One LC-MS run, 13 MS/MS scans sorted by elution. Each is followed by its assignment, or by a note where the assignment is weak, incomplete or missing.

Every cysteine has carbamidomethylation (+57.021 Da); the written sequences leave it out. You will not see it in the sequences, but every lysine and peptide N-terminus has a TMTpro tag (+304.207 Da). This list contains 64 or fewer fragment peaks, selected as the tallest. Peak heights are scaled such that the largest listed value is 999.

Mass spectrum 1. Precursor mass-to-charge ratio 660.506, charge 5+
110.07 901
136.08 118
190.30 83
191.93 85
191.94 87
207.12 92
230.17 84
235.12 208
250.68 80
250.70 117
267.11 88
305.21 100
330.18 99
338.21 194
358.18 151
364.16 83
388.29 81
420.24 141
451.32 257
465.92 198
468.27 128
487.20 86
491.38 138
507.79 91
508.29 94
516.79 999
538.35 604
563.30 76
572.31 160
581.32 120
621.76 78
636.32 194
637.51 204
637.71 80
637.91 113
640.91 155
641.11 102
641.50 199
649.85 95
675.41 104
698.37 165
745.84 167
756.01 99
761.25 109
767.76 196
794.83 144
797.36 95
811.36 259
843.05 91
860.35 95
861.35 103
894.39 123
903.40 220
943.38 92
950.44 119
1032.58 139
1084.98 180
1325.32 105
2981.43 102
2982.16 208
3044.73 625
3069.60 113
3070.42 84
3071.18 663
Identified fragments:
451.32,y1 +K
538.35,y2 +S
675.41,y3 +H
338.21,y3++
468.27,y5++ +PY
1032.58,y6 +P
516.79,y6++
581.32,y7++ +E
649.85,y8++ +H
698.37,y9++ +P
465.92,y9+++
420.24,b1 +D
636.32,b3 +TD
794.83,b12++
860.35,b13++ +M
507.79,y6-H2O++
572.31,y7-H2O++
943.38,b6-H2O
950.44,b7-H3PO4
745.84,b12-H3PO4++
811.36,b13-H3PO4++
903.40,b15-H3PO4++
1084.98,b18-H3PO4++
640.91,p-H3PO4^5
207.12,internal-PH-CO
235.12,internal-PH
267.11,internal-HE
358.18,internal-PPY
364.16,internal-PHE
110.07,imm H
136.08,imm Y
305.21,whole tag
508.29,y6-H2O++ isotope
641.11,p-H3PO4^5 isotope
First choice: DTDS[Phospho]TGSPDRDGMPSPHEPPYHSK
Confidence: 55%
Other possibilities: DTDSTGS[Phospho]PDRDGMPSPHEPPYHSK, 35%; DTDST[Phospho]GSPDRDGMPSPHEPPYHSK, 10%
Species: Mus musculus

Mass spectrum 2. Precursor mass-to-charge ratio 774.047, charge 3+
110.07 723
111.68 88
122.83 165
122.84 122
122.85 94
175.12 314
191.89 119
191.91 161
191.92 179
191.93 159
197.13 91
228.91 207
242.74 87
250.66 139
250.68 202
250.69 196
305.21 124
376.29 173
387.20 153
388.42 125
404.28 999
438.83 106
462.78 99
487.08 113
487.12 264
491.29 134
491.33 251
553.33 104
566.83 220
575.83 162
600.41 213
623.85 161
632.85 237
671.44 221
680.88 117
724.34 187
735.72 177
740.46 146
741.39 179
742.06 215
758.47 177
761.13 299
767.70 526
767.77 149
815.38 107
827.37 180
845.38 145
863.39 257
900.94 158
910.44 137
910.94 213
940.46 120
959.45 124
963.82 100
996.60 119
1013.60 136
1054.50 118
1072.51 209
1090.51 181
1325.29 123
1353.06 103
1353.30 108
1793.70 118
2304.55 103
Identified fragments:
175.12,y1 +R
387.20,y3 +PD
404.28,b1 +V
600.41,b3 +PV
671.44,b4 +A
758.47,b5 +S
1013.60,b8 +PSA
575.83,b9++ +H
632.85,b10++ +N
845.38,y9-H3PO4
1072.51,y11-H3PO4
740.46,b5-H2O
566.83,b9-H2O++
623.85,b10-H2O++
680.88,b11-NH3++
376.29,a1
741.39,p-H3PO4+++
110.07,imm H
305.21,whole tag
First choice: VPVASPSAHNISSS[Phospho]SGAPDR
Confidence: 20%
Other possibilities: VPVASPSAHNISSSS[Phospho]GAPDR, 20%; VPVASPS[Phospho]AHNISSSSGAPDR, 20%; VPVASPSAHNISS[Phospho]SSGAPDR, 20%

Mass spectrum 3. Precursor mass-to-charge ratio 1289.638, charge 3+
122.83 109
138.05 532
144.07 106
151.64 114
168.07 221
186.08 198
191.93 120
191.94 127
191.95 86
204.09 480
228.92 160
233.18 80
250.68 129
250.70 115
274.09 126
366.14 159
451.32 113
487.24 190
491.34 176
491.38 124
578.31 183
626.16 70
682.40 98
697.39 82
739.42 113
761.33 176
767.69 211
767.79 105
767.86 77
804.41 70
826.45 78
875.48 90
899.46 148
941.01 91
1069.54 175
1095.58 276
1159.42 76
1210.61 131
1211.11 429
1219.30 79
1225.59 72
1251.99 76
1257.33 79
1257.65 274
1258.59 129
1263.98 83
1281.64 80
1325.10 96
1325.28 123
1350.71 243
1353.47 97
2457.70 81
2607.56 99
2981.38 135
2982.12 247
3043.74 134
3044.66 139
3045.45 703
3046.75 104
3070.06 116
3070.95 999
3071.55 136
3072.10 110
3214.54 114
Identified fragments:
451.32,y1 +K
682.40,y4 +SGS
739.42,y5 +G
899.46,y6 +C
1095.58,y8 +PV
1350.71,y11 +PSA
578.31,b3 +GSE
804.41,b5 +PE
875.48,b11++
3045.45,y25-H2O
First choice: GSEPETPSEKVEGSNGAAT[Phospho]PSAPVCGSGSK
Confidence: 45%
Other possibilities: GSEPET[Phospho]PSEKVEGSNGAATPSAPVCGSGSK, 20%; GSEPETPSEKVEGS[Phospho]NGAATPSAPVCGSGSK, 20%
Species: Mus musculus

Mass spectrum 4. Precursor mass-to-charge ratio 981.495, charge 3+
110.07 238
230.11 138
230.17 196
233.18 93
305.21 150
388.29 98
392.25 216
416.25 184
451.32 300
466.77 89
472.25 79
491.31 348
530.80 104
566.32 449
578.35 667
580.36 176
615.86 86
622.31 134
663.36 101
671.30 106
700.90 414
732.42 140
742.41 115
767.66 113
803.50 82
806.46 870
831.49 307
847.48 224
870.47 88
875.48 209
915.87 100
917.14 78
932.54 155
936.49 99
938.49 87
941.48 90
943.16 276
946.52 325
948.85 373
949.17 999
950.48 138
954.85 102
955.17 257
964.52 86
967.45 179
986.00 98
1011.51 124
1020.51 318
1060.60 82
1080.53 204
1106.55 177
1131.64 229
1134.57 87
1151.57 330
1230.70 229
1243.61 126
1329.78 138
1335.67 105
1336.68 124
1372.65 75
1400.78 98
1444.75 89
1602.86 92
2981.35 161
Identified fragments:
472.25,y4
1400.78,y10
700.90,y10++
663.36,b3 +TQE
967.45,b6 +SCG
1080.53,b7 +I
1151.57,b8 +A
742.41,y11-H3PO4++
847.48,y13-H3PO4++
1444.75,b11-H3PO4
948.85,p-H3PO4+++
305.21,whole tag
First choice: TQESCGIAPLT[Phospho]PSQSPKPEAR
Confidence: 90%
Other possibilities: none
Species: Mus musculus

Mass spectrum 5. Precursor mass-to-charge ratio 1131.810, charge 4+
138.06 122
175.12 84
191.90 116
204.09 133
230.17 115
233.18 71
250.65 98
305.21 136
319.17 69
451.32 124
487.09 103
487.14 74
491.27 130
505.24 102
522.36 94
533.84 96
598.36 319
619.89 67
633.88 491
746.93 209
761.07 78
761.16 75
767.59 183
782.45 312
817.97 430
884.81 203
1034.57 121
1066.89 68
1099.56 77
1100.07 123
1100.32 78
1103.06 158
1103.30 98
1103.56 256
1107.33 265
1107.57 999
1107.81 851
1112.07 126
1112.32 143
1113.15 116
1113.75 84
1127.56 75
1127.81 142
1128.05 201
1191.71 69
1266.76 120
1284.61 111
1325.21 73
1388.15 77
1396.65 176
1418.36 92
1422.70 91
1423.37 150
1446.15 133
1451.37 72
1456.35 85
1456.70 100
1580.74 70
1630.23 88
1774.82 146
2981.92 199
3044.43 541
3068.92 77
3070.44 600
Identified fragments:
175.12,y1 +R
319.17,y3 +GS
505.24,y5 +GE
1774.82,y17
533.84,b4++
598.36,b5++ +E
1266.76,b6 +A
633.88,b6++
746.93,b8++ +PE
782.45,b9++ +A
817.97,b10++ +A
1396.65,y27-H3PO4++
1580.74,y31-H3PO4++
1127.56,p-NH3++++
305.21,whole tag
1127.81,p-NH3++++ isotope
1128.05,p-NH3++++ 2nd isotope
First choice: SKIEEAPEAAPQPSQARPSS[Phospho]PISLSAEEENAEGEGSR
Confidence: 65%
Other possibilities: SKIEEAPEAAPQPS[Phospho]QARPSSPISLSAEEENAEGEGSR, 10%; SKIEEAPEAAPQPSQARPS[Phospho]SPISLSAEEENAEGEGSR, 10%
Species: Mus musculus

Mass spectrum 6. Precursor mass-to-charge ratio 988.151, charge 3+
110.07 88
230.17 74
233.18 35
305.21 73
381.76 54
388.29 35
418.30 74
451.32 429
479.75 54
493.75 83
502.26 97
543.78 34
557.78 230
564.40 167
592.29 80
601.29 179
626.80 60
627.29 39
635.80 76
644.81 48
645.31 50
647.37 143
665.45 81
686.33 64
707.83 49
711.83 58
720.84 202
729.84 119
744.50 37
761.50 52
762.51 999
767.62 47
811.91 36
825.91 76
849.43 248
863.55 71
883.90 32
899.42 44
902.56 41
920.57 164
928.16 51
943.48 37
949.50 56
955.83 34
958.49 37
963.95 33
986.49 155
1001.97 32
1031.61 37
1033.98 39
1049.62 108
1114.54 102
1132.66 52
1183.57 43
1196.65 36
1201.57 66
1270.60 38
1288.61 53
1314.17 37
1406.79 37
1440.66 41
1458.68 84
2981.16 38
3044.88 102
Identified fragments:
451.32,y1 +K
564.40,y2 +I
665.45,y3 +T
762.51,y4 +P
381.76,y4++
863.55,y5 +T
920.57,y6 +G
1049.62,y7 +E
1196.65,y8 +M[Oxidation]
1406.79,y10 +PL
418.30,b1 +L
647.37,b3 +ND
849.43,b5 +SD
986.49,b6 +H
493.75,b6++
1114.54,b7 +Q
557.78,b7++
1201.57,b8 +S
601.29,b8++
1288.61,b9 +S
644.81,b9++
883.90,b13++
744.50,y4-H2O
902.56,y6-H2O
1031.61,y7-H2O
1132.66,y8-CH4SO
1183.57,b8-H2O
592.29,b8-H2O++
1270.60,b9-H2O
635.80,b9-H2O++
686.33,b10-H3PO4++
1458.68,b11-H3PO4
729.84,b11-H3PO4++
958.49,a6
110.07,imm H
305.21,whole tag
645.31,b9++ isotope
First choice: LNDSDHQSST[Phospho]SPLM[Oxidation]EGTPTIK
Confidence: 55%
Other possibilities: LNDSDHQSSTS[Phospho]PLM[Oxidation]EGTPTIK, 30%; LNDSDHQSS[Phospho]TSPLM[Oxidation]EGTPTIK, 10%

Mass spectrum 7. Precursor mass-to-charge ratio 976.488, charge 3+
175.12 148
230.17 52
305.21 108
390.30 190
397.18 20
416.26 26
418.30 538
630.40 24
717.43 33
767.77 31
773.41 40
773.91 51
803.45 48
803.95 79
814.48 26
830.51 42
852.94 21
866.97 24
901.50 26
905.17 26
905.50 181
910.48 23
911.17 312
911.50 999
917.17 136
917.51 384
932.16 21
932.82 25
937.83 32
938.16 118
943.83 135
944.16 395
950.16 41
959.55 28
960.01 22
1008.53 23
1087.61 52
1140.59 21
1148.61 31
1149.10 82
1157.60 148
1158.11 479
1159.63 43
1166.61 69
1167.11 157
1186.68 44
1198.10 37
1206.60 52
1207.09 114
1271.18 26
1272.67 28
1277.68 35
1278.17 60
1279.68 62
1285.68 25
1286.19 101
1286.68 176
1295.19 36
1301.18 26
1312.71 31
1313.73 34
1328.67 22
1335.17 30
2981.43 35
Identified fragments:
175.12,y1 +R
416.26,y3 +QI
630.40,y5 +TI
717.43,y6 +S
830.51,y7 +L
959.55,y8 +E
1087.61,y9 +Q
1186.68,y10 +V
418.30,b1 +I
814.48,b5
1312.71,y12-H3PO4
803.45,y14-H3PO4++
1206.60,b9-H2O
390.30,a1
943.83,p-H3PO4+++
397.18,internal-PNAN
305.21,whole tag
803.95,y14-H3PO4++ isotope
944.16,p-H3PO4+++ isotope
1313.73,y12-H3PO4 isotope
First choice: IPNANVSGS[Phospho]HRGS[Phospho]VQELSTIQIR
Confidence: 50%
Other possibilities: IPNANVS[Phospho]GSHRGS[Phospho]VQELSTIQIR, 50%
Species: Mus musculus

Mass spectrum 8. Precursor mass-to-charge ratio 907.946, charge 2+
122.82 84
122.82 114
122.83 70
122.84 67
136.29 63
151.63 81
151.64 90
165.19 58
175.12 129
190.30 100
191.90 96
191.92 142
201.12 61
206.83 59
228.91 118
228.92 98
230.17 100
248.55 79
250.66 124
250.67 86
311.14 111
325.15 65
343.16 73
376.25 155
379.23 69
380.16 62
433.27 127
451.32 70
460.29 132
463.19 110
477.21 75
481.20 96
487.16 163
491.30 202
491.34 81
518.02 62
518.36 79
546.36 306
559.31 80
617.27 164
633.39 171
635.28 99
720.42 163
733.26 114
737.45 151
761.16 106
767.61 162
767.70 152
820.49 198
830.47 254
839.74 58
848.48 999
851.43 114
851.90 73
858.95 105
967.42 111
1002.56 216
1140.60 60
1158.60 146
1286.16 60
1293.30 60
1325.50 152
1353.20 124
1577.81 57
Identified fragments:
559.31,y6
967.42,y10
376.25,b1 +A
433.27,b2 +G
546.36,b3 +I
633.39,b4 +S
720.42,b5 +S
848.48,b6 +Q
1002.56,b8 +PG
830.47,b6-H2O
1158.60,b10-H3PO4
518.36,a3
820.49,a6
858.95,p-H3PO4++
343.16,internal-PSGT
First choice: AGISSQPGSS[Phospho]PSGTVV
Confidence: 85%
Other possibilities: AGISSQPGS[Phospho]SPSGTVV, 10%
Species: Mus musculus

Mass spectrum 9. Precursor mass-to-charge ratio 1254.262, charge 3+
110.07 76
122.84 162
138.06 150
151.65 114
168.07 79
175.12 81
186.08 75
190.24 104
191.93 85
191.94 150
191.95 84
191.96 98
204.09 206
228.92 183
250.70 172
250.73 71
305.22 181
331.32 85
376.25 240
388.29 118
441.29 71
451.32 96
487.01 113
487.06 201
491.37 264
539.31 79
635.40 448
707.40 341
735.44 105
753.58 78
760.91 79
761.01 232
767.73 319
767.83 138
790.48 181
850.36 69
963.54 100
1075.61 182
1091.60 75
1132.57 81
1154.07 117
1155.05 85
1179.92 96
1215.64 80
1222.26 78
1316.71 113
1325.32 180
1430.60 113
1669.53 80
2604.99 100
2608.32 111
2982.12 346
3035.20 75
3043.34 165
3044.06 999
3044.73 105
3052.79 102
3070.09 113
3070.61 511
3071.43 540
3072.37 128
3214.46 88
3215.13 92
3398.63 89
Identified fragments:
175.12,y1 +R
635.40,y5
963.54,y8 +VND
1091.60,y9 +Q
1316.71,y11 +PQ
1154.07,y21++
376.25,b1 +A
707.40,b4 +PYA
1075.61,b8
110.07,imm H
305.22,whole tag
First choice: APYAPGTLPDS[Phospho]PPDSGSEAYSPQQVNDPHLLR
Confidence: 70%
Other possibilities: APYAPGTLPDSPPDSGSEAYS[Phospho]PQQVNDPHLLR, 10%

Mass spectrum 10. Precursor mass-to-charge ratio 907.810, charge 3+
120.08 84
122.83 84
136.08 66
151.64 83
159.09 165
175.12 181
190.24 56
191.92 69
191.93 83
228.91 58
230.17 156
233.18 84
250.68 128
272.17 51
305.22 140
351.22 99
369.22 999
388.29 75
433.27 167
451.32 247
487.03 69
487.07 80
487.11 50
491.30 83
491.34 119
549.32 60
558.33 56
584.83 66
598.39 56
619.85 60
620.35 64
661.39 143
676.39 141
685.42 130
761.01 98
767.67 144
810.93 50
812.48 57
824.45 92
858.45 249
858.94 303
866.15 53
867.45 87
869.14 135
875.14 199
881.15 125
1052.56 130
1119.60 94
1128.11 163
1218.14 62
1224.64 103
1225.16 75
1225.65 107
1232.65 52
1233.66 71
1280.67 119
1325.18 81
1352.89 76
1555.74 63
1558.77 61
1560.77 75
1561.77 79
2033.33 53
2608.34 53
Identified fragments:
175.12,y1 +R
272.17,y2 +P
369.22,y3 +P
433.27,b1 +Q
661.39,b3 +VE
824.45,b4 +Y
1052.56,b6 +LD
1280.67,b8 +LD
351.22,y3-H2O
558.33,y8-H3PO4++
1128.11,b15-H3PO4++
1225.16,b17-H3PO4++
875.14,p-H3PO4+++
136.08,imm Y
305.22,whole tag
First choice: QVEYLDLDLDSGKST[Phospho]PPR
Confidence: 80%
Other possibilities: QVEYLDLDLDS[Phospho]GKSTPPR, 10%; QVEYLDLDLDSGKS[Phospho]TPPR, 5%
Species: Mus musculus

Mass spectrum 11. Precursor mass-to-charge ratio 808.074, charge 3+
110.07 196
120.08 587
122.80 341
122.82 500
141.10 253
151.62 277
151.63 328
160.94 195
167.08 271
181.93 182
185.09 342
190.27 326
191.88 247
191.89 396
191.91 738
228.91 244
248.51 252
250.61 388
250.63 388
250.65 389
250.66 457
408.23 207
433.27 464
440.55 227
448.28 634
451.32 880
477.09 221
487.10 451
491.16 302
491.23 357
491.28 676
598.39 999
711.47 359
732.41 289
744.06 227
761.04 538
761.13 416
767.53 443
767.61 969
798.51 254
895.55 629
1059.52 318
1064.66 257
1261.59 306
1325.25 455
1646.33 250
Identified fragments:
451.32,y1 +K
598.39,y2 +F
711.47,y3 +L
798.51,y4 +S
895.55,y5 +P
448.28,y5++
433.27,b1 +Q
1059.52,b7-H3PO4
1261.59,b9-H3PO4
120.08,imm F
First choice: QLAS[Phospho]EEDDSPAPSLFK
Confidence: 98%
Other possibilities: none
Species: Mus musculus

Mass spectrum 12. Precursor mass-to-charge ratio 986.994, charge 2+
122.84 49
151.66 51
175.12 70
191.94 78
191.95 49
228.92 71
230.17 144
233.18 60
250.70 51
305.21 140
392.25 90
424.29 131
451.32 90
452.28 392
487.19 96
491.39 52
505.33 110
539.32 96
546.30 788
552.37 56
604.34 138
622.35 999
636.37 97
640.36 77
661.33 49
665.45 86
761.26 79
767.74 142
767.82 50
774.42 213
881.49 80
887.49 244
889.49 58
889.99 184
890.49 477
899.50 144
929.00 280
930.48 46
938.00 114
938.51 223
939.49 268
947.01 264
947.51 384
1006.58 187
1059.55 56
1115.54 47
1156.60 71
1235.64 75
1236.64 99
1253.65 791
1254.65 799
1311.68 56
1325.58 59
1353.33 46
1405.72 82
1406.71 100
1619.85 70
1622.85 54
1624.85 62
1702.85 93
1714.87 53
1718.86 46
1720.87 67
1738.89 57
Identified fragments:
175.12,y1 +R
546.30,y6
661.33,y7 +D
774.42,y8 +L
887.49,y9 +L
1059.55,y11 +GD
1156.60,y12 +P
1253.65,y13 +P
452.28,b1 +F
539.32,b2 +S
1235.64,y13-H2O
622.35,b3-H3PO4
424.29,a1
938.00,p-H3PO4++
305.21,whole tag
938.51,p-H3PO4++ isotope
1236.64,y13-H2O isotope
1254.65,y13 isotope
First choice: FST[Phospho]PPGDLLDGGLSGR
Confidence: 99%
Other possibilities: none
Species: Mus musculus

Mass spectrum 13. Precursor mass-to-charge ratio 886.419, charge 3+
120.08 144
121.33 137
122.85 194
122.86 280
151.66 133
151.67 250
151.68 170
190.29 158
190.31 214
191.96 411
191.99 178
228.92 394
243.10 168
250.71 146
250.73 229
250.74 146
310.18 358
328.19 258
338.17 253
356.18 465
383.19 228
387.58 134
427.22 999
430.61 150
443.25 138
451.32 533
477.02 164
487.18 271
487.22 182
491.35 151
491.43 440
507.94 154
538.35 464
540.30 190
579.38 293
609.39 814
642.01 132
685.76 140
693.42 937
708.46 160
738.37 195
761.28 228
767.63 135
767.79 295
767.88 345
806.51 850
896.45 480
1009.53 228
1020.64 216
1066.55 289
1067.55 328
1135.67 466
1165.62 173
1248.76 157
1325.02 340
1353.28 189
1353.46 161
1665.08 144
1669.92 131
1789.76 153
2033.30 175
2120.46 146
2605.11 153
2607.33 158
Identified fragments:
451.32,y1 +K
538.35,y2 +S
609.39,y3 +A
708.46,y4 +V
896.45,b7
1009.53,b8 +I
1066.55,b9 +G
1165.62,b10 +V
120.08,imm F
1067.55,b9 isotope
First choice: DFSGAGGIGVFSES[Phospho]S[Phospho]SVASK
Confidence: 20%
Other possibilities: DFSGAGGIGVFS[Phospho]ES[Phospho]SSVASK, 15%; DFSGAGGIGVFSES[Phospho]SS[Phospho]VASK, 15%; DFSGAGGIGVFSESS[Phospho]S[Phospho]VASK, 15%

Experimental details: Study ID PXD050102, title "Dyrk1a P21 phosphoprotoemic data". Sampled organism(s): Mus musculus. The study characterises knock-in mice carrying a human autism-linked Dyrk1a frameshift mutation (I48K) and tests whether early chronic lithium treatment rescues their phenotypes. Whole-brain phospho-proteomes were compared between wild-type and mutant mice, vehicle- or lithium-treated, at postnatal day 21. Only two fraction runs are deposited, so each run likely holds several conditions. Recorded for this sample: material: whole brain; time: postnatal day 21; extract: phosphopeptide immunoaffinity enrichment. Protease: trypsin. Instrument and fragmentation method: Orbitrap Fusion, HCD.